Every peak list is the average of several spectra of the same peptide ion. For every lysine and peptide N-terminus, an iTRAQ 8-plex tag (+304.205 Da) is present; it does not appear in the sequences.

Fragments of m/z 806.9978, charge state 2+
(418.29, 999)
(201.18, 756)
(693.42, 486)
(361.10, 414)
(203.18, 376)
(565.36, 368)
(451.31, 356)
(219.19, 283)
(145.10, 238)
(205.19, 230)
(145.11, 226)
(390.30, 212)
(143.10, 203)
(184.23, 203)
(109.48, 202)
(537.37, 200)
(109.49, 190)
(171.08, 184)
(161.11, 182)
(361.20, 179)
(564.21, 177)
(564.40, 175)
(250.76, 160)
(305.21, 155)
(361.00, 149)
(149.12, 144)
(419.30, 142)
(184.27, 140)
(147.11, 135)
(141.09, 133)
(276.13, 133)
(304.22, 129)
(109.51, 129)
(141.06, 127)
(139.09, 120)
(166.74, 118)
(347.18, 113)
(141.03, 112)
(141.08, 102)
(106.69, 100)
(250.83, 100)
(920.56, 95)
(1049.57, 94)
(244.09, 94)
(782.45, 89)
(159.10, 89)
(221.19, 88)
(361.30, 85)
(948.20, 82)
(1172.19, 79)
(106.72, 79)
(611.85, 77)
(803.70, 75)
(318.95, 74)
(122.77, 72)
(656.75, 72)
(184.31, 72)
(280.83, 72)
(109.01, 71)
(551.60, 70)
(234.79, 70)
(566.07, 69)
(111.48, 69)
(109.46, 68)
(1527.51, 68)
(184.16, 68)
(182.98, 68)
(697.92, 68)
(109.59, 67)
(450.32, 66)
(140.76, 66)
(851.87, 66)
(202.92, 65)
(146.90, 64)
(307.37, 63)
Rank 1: LFQLNELK 99%
Elemental formula: C61[13C]14H125N17[15N]2O19
Calculated monoisotopic mass: 1611.9810 Da
Share of listed intensity explained: 28%
Backbone bonds with an ion: 6 of 7
Peak identities:
305.21: cleaved tag
390.30: a1
418.29: b1
419.30: b1 M+1
451.31: y1
537.37: a2
564.40: y2
565.36: b2
693.42: b3
920.56: b5
1049.57: b6

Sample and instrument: The sample was taken from Arabidopsis thaliana. Precursors were fragmented using HCD.